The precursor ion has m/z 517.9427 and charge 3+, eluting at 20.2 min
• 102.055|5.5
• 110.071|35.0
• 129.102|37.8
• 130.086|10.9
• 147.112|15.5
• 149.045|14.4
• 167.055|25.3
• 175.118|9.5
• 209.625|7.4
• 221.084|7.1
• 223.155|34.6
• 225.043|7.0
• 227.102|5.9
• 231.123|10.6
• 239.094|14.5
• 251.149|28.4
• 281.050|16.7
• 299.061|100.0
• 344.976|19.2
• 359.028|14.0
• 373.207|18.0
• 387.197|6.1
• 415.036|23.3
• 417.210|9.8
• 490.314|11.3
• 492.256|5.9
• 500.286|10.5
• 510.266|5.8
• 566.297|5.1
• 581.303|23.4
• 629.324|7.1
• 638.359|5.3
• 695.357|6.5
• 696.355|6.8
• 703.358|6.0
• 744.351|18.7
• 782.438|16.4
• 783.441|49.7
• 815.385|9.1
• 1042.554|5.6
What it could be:
* RETLEDAVKHPEK (confidence 0.99)
Cleavages seen: 9 of 12
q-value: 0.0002
Stretches of unproven order: R1-T3, P11-E12
Labelled peaks: 129.10 y1-H2O | 110.07 immonium H | 581.30 b10-H2O²⁺ | 744.35 b6 | 373.21 y3 | 147.11 y1 | 130.09 y1-NH3 | 500.29 b4 | 815.39 b7 | 629.32 b5 | 387.20 b3 | 703.36 b12²⁺ | 492.26 y4-H2O | 510.27 y4 | 1042.55 b9 | 102.06 immonium E | 638.36 y5

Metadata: Protein digestion was performed with trypsin. Tandem mass spectra were obtained on Q Exactive HF.